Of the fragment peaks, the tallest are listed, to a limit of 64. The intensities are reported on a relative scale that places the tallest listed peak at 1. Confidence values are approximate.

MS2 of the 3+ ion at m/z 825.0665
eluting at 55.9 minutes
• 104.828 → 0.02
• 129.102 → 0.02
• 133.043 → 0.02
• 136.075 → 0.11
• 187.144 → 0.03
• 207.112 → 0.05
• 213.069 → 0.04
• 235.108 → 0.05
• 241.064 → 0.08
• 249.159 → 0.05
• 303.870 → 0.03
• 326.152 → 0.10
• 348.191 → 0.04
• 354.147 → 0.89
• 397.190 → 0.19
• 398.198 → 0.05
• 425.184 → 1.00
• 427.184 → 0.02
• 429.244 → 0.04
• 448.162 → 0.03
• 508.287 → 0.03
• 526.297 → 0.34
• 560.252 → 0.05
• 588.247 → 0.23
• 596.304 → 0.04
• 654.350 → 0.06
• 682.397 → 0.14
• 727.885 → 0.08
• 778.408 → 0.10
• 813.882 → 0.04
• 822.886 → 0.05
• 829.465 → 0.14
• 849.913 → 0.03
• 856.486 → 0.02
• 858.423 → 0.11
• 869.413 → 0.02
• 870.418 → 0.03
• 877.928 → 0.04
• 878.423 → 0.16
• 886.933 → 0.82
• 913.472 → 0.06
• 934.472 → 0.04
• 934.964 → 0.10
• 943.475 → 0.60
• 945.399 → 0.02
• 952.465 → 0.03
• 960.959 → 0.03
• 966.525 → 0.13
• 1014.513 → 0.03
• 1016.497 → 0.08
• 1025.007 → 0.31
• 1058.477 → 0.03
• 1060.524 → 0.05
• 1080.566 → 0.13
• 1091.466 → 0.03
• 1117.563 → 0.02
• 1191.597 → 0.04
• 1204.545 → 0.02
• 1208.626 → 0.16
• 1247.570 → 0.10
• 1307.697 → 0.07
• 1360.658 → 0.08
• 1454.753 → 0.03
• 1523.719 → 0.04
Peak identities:
* 129.102 = y1-H2O
* 133.043 = immonium C(cam)
* 136.075 = immonium Y
* 207.112 = int(AY-CO)
* 213.069 = a2
* 235.108 = int(AY)
* 241.064 = b2
* 326.152 = a3
* 348.191 = int(LAY)
* 354.147 = b3
* 397.190 = a4
* 425.184 = b4
* 429.244 = y4
* 526.297 = y5
* 560.252 = a5
* 588.247 = b5
* 596.304 = y10-NH3 2+
* 654.350 = y11 2+
* 682.397 = y6
* 727.885 = y12 2+
* 778.408 = y13 2+
* 829.465 = y7
* 849.913 = y14-NH3 2+
* 858.423 = y14 2+
* 877.928 = y15-H2O 2+
* 878.423 = y15-NH3 2+
* 886.933 = y15 2+
* 934.472 = y16-H2O 2+
* 934.964 = y16-NH3 2+
* 943.475 = y16 2+
* 966.525 = y8
* 1016.497 = y17-NH3 2+
* 1025.007 = y17 2+
* 1060.524 = y18 2+
* 1080.566 = y9
* 1191.597 = y10-NH3
* 1208.626 = y10
* 1307.697 = y11
* 1454.753 = y12
Hits: {"C(+39.99)PLAYLGC(+57.02)TFVQNHFRPPGQK": 0.75, "something else": 0.25}
Precursor neutral mass: 2472.178 Da

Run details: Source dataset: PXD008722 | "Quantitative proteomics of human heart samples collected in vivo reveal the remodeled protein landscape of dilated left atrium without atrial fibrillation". Species of origin: Homo sapiens. Conditions of this sample: material: right atrium biopsy; clinical group: mitral valve regurgitation; fraction: 8. The protease used was trypsin. Measured on Q Exactive (HCD).